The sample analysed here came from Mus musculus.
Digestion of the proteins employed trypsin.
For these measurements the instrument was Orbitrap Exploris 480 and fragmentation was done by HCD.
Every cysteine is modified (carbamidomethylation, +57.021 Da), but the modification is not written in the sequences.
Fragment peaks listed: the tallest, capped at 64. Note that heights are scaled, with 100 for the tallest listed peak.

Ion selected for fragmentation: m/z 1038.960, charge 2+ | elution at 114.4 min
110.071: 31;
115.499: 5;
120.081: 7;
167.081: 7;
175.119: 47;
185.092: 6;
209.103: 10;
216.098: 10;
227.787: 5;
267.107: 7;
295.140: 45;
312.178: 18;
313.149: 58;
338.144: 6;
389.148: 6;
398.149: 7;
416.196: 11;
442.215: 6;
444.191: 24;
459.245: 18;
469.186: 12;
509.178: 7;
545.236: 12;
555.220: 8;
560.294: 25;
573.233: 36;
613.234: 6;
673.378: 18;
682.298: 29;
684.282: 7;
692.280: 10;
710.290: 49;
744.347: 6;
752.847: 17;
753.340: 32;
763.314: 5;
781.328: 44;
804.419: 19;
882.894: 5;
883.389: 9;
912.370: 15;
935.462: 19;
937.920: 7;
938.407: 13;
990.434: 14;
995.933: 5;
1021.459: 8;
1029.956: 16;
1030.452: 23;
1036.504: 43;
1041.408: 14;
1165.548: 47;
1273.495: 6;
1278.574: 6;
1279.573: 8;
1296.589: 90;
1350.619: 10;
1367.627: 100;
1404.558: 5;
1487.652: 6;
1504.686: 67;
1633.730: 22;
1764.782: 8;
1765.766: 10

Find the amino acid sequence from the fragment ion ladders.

Neutral mass 2075.905 Da (precursor m/z 1038.960, 2+).

Here is the y series, read from the C-terminus and starting from water plus a proton (19.018):
y1 175.119: +156.101 = R
y2 312.178: +137.059 = H
y3 459.245: +147.067 = F
y4 560.294: +101.049 = T
y5 673.378: +113.084 = L/I
y6 804.419: +131.041 = M
y7 935.462: +131.043 = M
y8 1036.504: +101.042 = T
y9 1165.548: +129.044 = E
y10 1296.589: +131.041 = M
y11 1367.627: +71.038 = A
y12 1504.686: +137.059 = H
y13 1633.730: +129.044 = E
y14 1764.782: +131.052 = M
Step from the final y ion to the whole peptide (MH+): 312.13 = a gap (residues unknown)

b series, N-terminal end first, starting from the mass of a proton (1.007):
b2 185.092: +184.085 = possibly P + S (order not shown)
b3 313.149: +128.057 = Q
b4 444.191: +131.042 = M
b5 573.233: +129.042 = E
b6 710.290: +137.057 = H
b7 781.328: +71.038 = A
b8 912.370: +131.042 = M
b9 1041.408: +129.038 = E
b11 1273.495: +232.087 = possibly M + T (order not shown)

Putting the steps together: <gap 184.085>QMEHAMETMMLTFHR. This is not a full sequence. Mass does not tell L from I, so L stands for either.

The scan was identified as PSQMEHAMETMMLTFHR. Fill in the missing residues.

184.085: PS, 184.085 by calculation
Peptide mass: 2075.905 Da (calculated).

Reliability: very high
Identified fragments:
1367.627: y11
1296.589: y10
1504.686: y12
313.149: b3
710.290: b6
175.119: y1
1165.548: y9
295.140: b3-18
781.328: b7
1036.504: y8
573.233: b5
753.340: a7
110.071: imm. H
682.298: a6
560.294: y4
444.191: b4
1030.452: precursor-17(2+)
1633.730: y13
935.462: y7
804.419: y6
459.245: y3
673.378: y5
312.178: y2
752.847: y12(2+)
1029.956: precursor-18(2+)
912.370: b8
990.434: y16(2+)
1041.408: b9
938.407: y15-17(2+)
469.186: internal-MEHA
545.236: a5
416.196: a4
209.103: internal-HA
216.098: internal-SQ
692.280: b6-18
883.389: y14(2+) iso1
1764.782: y14
1279.573: y10-17
555.220: b5-18
267.107: internal-EH
937.920: y15-18(2+)
120.081: imm. F
167.081: b2-18
398.149: internal-MEH
185.092: b2
1273.495: b11
389.148: internal-QME
338.144: internal-EHA
442.215: y3-17
1278.574: y10-18
1487.652: y12-17
882.894: y14(2+)
763.314: b7-18